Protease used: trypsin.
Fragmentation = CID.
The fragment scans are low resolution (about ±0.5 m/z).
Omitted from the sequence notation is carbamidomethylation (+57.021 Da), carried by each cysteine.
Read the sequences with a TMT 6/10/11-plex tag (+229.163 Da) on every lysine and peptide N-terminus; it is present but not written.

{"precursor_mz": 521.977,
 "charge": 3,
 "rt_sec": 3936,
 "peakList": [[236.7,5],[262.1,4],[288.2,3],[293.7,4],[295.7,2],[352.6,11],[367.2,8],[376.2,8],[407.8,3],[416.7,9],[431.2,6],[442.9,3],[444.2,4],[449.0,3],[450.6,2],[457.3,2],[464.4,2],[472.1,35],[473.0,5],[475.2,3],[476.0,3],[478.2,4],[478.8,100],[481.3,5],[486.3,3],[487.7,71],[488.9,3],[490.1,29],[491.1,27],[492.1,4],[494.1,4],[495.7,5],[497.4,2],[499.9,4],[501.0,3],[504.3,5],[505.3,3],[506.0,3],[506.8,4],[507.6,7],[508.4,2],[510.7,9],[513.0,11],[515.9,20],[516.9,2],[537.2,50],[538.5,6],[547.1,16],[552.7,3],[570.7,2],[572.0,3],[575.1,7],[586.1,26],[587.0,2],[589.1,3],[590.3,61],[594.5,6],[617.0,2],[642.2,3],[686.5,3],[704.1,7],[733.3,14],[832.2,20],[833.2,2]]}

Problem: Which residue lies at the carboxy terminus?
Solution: K, lysine.

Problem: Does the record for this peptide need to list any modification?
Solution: No modifications to list.

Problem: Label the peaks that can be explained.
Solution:
376.2 → y1
478.8 → b7-H2O^2
487.7 → b7^2
515.9 → parent-H2O^3
537.2 → y8^2 or b8^2
590.3 → y3

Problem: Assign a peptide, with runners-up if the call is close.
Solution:
* FNPSLSVVDK	probable

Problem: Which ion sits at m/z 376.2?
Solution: m/z 376.2 = y1; the last residue (K), charge 1+.

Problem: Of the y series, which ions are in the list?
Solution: y1 and y3.